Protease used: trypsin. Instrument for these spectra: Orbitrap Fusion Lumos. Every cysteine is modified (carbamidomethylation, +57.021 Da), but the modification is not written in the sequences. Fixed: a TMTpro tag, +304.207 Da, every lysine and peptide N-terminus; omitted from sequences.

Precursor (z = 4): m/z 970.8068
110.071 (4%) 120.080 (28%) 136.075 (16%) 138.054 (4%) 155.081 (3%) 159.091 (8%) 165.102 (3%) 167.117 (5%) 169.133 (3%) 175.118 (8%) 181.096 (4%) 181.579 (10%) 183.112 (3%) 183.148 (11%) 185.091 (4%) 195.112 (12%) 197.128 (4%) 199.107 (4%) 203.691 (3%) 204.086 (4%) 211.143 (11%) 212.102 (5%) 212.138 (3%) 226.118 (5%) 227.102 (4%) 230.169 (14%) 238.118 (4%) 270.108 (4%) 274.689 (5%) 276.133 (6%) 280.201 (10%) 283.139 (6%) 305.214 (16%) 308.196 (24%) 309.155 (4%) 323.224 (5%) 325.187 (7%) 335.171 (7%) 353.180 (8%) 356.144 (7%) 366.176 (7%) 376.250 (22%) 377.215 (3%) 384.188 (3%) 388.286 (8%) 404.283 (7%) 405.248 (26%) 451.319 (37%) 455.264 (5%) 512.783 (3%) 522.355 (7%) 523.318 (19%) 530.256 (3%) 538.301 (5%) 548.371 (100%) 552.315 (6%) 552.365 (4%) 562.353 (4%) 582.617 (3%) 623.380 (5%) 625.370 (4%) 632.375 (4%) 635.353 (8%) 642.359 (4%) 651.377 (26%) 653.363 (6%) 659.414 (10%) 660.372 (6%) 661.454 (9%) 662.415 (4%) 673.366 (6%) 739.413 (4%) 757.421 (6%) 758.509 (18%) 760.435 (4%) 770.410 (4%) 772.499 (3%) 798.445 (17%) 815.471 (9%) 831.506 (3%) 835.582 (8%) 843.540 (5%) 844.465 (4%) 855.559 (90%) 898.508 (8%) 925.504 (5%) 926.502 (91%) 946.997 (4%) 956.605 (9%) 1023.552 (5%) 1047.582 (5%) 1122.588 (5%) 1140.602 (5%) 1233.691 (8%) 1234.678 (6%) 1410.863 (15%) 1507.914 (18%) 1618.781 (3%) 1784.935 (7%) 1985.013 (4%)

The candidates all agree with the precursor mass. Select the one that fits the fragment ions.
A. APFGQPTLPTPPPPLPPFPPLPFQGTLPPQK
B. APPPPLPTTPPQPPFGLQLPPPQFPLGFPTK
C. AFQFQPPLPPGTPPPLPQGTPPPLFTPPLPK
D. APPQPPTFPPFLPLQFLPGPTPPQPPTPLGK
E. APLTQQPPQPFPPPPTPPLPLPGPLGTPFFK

C, i.e. AFQFQPPLPPGTPPPLPQGTPPPLFTPPLPK.

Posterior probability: 99%
Ion assignments:
451.319 y1
548.371 y2
274.689 y2(2+)
661.454 y3
758.509 y4
855.559 y5
956.605 y6
1410.863 y10
1507.914 y11
376.250 b1
523.318 b2
651.377 b3
798.445 b4
926.502 b5
1023.552 b6
1233.691 b8
623.380 a3
898.508 a5
155.081 int PG
167.117 int PP-CO
181.096 int TP-H2O
183.148 int PL-CO
195.112 int PP
199.107 int TP
211.143 int PL
226.118 int QP
276.133 int FQ
283.139 int PQG
308.196 int PPL
353.180 int PPGT
384.188 int PQGT
405.248 int PPLP
455.264 int PPLF
552.315 int PPPLF
653.363 int PPPLFT
120.080 Imm-F
305.214 whole tag